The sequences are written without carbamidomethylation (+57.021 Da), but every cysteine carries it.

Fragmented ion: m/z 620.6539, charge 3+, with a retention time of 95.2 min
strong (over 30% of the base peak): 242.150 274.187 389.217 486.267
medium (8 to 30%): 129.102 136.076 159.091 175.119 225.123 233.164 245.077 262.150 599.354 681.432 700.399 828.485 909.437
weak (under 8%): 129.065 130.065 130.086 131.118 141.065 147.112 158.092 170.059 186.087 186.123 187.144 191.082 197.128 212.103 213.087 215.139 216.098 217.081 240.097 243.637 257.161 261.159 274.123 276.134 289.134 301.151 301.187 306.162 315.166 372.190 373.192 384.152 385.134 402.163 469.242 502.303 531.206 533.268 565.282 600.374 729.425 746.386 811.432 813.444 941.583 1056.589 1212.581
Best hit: IQFIQGTDEQTIPDVR, probability 0.99
PTMs: none | Molecular formula: C81H130N22O28 | Theoretical neutral mass: 1858.9425 Da | Error: -1.4 ppm | Matched intensity: 64% | Observed mass: 1858.940 Da | Residues the ladder does not order: I1-Q2, Q5-Q10, P13-D14
Annotated peaks: y1-NH3 = 158.09 | y1 = 175.12 | internal QG = 186.09 | internal TI-CO = 187.14 | internal TI-H2O = 197.13 | internal PD = 213.09 | internal TI = 215.14 | internal TD = 217.08 | b2-NH3 = 225.12 | internal FI-CO = 233.16 | b2 = 242.15 | y4^2 = 243.64 | internal DE = 245.08 | y2-NH3 = 257.16 | internal FI = 261.16 | y2 = 274.19 | internal QF = 276.13 | b3-NH3 = 372.19 | b3 = 389.22 | internal QGTD = 402.16 | y4-NH3 = 469.24 | y4 = 486.27 | b4 = 502.30 | y5 = 599.35 | y6 = 700.40 | y7-NH3 = 811.43 | y11-H2O = 1212.58

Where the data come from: Sample origin: Glycine max. Experimental condition: material: leaf; setting: growth chamber, vermiculite; time: 28 days after planting. Digestion: trypsin. The experiment used Q Exactive HF as its mass spectrometer.